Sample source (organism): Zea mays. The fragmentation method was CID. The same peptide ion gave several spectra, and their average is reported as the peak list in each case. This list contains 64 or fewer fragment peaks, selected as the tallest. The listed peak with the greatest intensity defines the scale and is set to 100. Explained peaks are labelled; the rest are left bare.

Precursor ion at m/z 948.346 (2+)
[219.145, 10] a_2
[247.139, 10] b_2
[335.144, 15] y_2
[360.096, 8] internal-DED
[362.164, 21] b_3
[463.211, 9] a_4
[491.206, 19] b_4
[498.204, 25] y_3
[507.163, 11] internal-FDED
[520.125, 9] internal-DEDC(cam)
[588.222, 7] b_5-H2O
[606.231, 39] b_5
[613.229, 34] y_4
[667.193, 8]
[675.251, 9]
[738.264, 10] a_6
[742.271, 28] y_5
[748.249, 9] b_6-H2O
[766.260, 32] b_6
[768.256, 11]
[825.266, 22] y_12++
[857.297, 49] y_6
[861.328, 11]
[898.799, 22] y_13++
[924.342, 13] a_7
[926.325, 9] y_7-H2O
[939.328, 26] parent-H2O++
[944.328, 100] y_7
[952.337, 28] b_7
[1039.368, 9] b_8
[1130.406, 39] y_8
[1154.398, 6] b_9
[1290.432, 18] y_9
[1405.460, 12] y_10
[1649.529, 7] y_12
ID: VFDEDC(cam)WSDEDYC(cam)R (99%)
Modifications: carbamidomethylation on C6 and carbamidomethylation on C13
Calculated monoisotopic mass: 1894.6774 Da
Share of listed intensity explained: 94%
Cleavages seen: 12 of 13